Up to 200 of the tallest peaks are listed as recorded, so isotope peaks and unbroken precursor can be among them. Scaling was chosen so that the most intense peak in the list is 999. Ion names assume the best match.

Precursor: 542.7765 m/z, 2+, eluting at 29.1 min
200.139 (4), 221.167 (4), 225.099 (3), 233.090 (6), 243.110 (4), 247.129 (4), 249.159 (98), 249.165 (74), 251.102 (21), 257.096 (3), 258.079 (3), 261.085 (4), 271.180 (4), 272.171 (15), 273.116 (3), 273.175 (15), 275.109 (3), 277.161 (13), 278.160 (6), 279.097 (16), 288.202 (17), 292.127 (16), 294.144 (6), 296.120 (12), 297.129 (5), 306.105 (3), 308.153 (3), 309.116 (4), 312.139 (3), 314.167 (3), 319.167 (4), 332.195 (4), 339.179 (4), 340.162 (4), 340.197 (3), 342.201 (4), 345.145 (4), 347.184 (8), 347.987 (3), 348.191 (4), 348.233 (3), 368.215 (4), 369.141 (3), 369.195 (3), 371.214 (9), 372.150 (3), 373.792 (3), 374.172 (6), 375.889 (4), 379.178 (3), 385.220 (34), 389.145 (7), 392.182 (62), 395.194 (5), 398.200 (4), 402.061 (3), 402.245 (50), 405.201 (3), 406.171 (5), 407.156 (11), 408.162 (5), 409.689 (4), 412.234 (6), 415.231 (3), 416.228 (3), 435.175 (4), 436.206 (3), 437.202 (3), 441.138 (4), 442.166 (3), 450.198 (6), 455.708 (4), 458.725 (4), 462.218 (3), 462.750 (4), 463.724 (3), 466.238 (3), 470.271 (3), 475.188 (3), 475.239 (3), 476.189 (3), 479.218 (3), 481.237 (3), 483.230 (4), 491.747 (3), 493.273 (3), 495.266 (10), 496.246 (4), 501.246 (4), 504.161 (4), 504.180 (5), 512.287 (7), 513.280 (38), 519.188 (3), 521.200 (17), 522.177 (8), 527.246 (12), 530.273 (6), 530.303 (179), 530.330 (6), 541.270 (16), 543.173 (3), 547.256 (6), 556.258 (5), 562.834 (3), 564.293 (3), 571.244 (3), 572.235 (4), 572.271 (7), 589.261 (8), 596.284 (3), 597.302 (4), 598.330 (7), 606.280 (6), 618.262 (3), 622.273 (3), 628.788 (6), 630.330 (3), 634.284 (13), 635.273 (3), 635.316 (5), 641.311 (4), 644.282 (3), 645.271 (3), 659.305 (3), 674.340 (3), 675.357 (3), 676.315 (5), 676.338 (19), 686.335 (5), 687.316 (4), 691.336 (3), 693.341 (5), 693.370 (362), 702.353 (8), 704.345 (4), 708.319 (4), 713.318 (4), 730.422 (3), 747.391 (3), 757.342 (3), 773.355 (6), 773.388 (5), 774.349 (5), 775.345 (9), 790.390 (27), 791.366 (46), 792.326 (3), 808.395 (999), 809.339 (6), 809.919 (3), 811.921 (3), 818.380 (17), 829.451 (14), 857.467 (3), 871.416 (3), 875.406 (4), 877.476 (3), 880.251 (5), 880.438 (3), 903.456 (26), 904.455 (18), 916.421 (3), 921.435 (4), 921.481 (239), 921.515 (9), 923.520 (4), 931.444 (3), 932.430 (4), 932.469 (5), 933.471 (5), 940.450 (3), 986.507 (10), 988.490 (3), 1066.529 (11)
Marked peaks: 288.202 [y2]; 402.245 [y3]; 530.303 [y4]; 693.370 [y5]; 347.184 [y5 2+]; 808.395 [y6]; 921.481 [y7]; 392.182 [b3]; 271.180 [y2-NH3]; 385.220 [y3-NH3]; 513.280 [y4-NH3]; 676.338 [y5-NH3]; 790.390 [y6-H2O]; 791.366 [y6-NH3]; 903.456 [y7-H2O]; 374.172 [b3-H2O]; 249.159 [a2]; 243.110 [QN internal]; 251.102 [DY-CO internal]; 279.097 [DY internal]; 292.127 [YQ internal]; 406.171 [YQN internal]; 407.156 [DYQ internal]; 521.200 [DYQN internal]; 408.162 [DYQ internal M+1]; 904.455 [y7-H2O M+1]
Rank 1: YLDYQNLR (99%)
Calculated mass: 1083.5349 Da; Precursor error: +3.3 ppm; Intensity explained: 75%; Cleavages seen: 6 of 7; Protein match: Superoxide dismutase (CCNA_03672, A0A0H3CDZ7); Measured neutral mass: 1083.538 Da; Specificity: one end was not made by the enzyme

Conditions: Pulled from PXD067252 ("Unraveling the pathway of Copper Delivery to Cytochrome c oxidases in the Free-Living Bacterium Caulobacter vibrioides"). Biological source: Caulobacter vibrioides NA1000. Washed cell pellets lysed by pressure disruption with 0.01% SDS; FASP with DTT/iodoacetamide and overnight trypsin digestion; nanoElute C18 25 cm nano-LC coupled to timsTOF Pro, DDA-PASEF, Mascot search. The protease here was trypsin. Instrument for these spectra: timsTOF Pro.